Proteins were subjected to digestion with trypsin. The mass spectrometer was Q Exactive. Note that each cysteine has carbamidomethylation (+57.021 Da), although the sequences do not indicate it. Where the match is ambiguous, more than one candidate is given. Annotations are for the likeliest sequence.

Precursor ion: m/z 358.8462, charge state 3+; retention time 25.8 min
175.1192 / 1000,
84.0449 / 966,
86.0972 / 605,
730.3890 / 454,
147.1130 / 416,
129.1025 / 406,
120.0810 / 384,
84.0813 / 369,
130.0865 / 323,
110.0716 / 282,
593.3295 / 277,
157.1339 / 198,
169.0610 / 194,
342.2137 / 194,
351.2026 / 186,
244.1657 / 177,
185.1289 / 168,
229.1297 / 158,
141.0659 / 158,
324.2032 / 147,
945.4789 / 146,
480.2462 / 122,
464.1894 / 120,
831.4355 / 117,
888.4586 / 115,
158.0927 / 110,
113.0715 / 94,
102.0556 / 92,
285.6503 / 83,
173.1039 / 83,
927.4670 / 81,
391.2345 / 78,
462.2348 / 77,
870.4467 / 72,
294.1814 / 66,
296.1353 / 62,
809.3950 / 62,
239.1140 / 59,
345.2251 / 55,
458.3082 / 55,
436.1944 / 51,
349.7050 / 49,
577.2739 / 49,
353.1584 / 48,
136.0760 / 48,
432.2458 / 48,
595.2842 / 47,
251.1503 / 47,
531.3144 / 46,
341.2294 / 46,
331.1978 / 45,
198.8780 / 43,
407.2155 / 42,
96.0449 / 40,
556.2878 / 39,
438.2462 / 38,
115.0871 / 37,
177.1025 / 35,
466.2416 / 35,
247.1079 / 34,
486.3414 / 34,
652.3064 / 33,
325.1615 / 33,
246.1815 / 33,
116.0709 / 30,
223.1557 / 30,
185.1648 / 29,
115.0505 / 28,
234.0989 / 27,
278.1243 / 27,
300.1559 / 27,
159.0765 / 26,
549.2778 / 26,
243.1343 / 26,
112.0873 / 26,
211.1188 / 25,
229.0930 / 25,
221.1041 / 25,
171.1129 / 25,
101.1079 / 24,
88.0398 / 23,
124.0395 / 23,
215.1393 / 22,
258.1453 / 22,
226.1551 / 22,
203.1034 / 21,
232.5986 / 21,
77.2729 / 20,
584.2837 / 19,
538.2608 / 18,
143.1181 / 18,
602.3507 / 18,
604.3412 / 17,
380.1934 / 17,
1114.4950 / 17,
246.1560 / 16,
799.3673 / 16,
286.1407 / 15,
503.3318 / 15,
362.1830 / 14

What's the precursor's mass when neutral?
(m/z − 1.00728) × 3 = 1073.517 Da.

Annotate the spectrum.
147.1130 is y1; 294.1814 is y2; 351.2026 is y3; 480.2462 is y4; 593.3295 is y5; 730.3890 is y6; 831.4355 is y7; 888.4586 is y8; 945.4789 is y9; 595.2842 is b6; 129.1025 is y1-H2O; 130.0865 is y1-NH3; 462.2348 is y4-H2O; 407.2155 is y7-H2O(2+); 870.4467 is y8-H2O; 927.4670 is y9-H2O; 169.0610 is b2-H2O; 464.1894 is b5-H2O; 232.5986 is b5-H2O(2+); 577.2739 is b6-H2O; 102.0556 is a1; 159.0765 is a2; 115.0505 is internal GG; 211.1188 is internal TH-CO; 215.1393 is internal LE-CO; 221.1041 is internal TH-H2O; 223.1557 is internal HL-CO; 239.1140 is internal TH; 243.1343 is internal LE; 251.1503 is internal HL; 278.1243 is internal GTH-H2O; 296.1353 is internal GTH; 300.1559 is internal LEG; 353.1584 is internal GGTH; 362.1830 is internal HLE-H2O; 380.1934 is internal HLE; 84.0449 is immonium E-H2O; 84.0813 is immonium K-NH3; 86.0972 is immonium L/I; 101.1079 is immonium K; 110.0716 is immonium H; 120.0810 is immonium F

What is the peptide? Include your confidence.
EGGTHLEGFK (prob. 0.99)

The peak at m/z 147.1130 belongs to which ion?
Identity of m/z 147.1130: y1 - the last residue (K), charge 1+.

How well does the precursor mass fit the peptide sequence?
Referenced to the computed m/z of 358.8453, the error is +2.4 ppm.